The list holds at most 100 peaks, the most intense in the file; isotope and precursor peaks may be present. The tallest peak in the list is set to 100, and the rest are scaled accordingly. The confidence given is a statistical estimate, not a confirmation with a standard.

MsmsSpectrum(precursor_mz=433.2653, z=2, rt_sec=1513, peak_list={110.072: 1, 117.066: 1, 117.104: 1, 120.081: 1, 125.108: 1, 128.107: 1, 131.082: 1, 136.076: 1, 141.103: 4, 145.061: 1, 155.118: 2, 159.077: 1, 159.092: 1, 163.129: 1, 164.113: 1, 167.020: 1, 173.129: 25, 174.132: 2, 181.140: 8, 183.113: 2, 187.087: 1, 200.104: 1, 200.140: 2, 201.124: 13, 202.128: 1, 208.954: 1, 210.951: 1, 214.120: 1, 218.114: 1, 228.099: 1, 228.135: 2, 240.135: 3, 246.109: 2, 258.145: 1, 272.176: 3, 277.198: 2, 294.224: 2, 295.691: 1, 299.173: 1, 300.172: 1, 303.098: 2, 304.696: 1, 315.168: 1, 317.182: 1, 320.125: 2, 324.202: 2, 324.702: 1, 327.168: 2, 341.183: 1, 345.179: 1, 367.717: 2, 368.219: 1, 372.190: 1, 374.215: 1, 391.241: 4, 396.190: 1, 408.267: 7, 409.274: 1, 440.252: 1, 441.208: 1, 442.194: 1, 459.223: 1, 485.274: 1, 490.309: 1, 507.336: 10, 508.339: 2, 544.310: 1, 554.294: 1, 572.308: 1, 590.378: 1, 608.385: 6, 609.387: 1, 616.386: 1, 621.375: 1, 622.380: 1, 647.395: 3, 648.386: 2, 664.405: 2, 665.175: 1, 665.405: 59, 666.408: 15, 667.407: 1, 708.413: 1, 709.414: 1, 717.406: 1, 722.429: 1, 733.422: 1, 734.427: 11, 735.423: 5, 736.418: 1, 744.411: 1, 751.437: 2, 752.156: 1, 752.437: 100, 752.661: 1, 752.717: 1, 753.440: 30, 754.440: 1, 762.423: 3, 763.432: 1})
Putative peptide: ISGTVNIR[Label:13C(6)]
P(correct): 99%
Monoisotopic mass: 864.5124 Da
Error: +4.2 ppm
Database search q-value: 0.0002
Source protein: Threonine--tRNA ligase 1, cytoplasmic (TARS1, P26639)
Position in protein: 682-689
Neutral mass: 864.516 Da
Annotation: {"117.066": "internal SG-CO", "131.082": "internal GT-CO", "145.061": "internal SG", "159.077": "internal GT", "163.129": "y1-H2O", "164.113": "y1-NH3", "173.129": "a2", "174.132": "a2 isotope", "181.140": "y1", "183.113": "b2-H2O", "200.140": "internal NI-CO", "201.124": "b2", "202.128": "b2 isotope", "214.120": "internal VN", "228.099": "internal SGT-H2O", "228.135": "internal NI", "240.135": "b3-H2O", "246.109": "internal SGT", "258.145": "b3", "277.198": "y2-NH3", "294.224": "y2", "295.691": "y5-H2O++", "304.696": "y5++", "315.168": "internal TVN", "324.202": "y6-H2O++", "324.702": "y6-H2O++ isotope", "341.183": "b4-H2O", "345.179": "internal SGTV", "367.717": "y7-H2O++", "368.219": "y7-H2O++ isotope", "372.190": "internal GTVN", "391.241": "y3-NH3", "408.267": "y3", "409.274": "y3 isotope", "440.252": "b5-H2O", "490.309": "y4-NH3", "507.336": "y4", "508.339": "y4 isotope", "544.310": "a6", "554.294": "b6-H2O", "572.308": "b6", "590.378": "y5-H2O", "608.385": "y5", "609.387": "y5 isotope", "647.395": "y6-H2O", "648.386": "y6-NH3", "665.405": "y6", "666.408": "y6 isotope", "667.407": "y6 2nd isotope", "734.427": "y7-H2O", "752.437": "y7", "753.440": "y7 isotope", "754.440": "y7 2nd isotope"}

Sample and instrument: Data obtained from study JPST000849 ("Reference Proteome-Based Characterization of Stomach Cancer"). Organism of origin: Homo sapiens. Recorded for this sample: strain: SNU-16; material: cells; health: stomach cancer; fraction: fraction 6. Enzyme used for proteolysis: trypsin. Precursors were fragmented using HCD; instrument: Q Exactive.